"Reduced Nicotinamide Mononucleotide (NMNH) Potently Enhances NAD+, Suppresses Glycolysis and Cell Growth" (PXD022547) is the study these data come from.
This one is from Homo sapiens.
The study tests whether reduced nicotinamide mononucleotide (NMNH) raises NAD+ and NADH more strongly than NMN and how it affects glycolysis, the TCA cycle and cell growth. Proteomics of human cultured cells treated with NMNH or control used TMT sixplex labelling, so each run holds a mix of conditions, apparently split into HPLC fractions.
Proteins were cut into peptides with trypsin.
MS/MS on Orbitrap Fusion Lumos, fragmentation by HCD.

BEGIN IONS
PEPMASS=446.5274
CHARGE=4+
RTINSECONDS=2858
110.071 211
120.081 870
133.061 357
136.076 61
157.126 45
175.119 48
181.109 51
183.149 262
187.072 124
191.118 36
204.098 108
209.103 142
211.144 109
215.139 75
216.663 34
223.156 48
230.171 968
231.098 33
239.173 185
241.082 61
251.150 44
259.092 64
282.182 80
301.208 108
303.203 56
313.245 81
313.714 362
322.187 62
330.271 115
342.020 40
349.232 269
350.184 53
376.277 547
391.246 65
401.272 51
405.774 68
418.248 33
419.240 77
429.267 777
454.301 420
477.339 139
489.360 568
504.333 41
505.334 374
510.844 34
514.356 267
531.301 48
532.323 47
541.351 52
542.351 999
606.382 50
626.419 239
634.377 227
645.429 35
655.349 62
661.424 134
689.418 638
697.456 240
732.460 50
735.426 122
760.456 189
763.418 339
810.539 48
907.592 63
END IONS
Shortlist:
1. K(tmt)FEEIPIAHIK(tmt) | 0.99
Modified residues: a TMT 6/10/11-plex tag on K1 and a TMT 6/10/11-plex tag on K11
Molecular formula: C79[13C]8H141N17[15N]2O20
Calculated monoisotopic mass: 1782.0809 Da
Precursor mass error: -0.2 ppm
Cleavages seen: 9 of 10
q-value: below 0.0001
Protein: Small ribosomal subunit protein uS11m (MRPS11, P82912)
Measured neutral mass: 1782.080 Da
Order not fixed by the main ion series: K1-F2
Peaks accounted for:
376.28,y1
489.36,y2
626.42,y3
313.71,y3^2
697.46,y4
349.23,y4^2
810.54,y5
405.77,y5^2
907.59,y6
454.30,y6^2
303.20,y6^3
510.84,y7^2
505.33,b2
634.38,b3
763.42,b4
330.27,a1
477.34,a2
606.38,a3
735.43,a4
181.11,AH-28 internal
183.15,IP-28 internal
209.10,AH internal
211.14,IP internal
223.16,HI-28 internal
231.10,EE-28 internal
241.08,EE-18 internal
251.15,HI internal
259.09,EE internal
282.18,PIA internal
322.19,IAH internal
419.24,PIAH internal
532.32,PIAHI internal
110.07,imm(H)
120.08,imm(F)
230.17,tag ion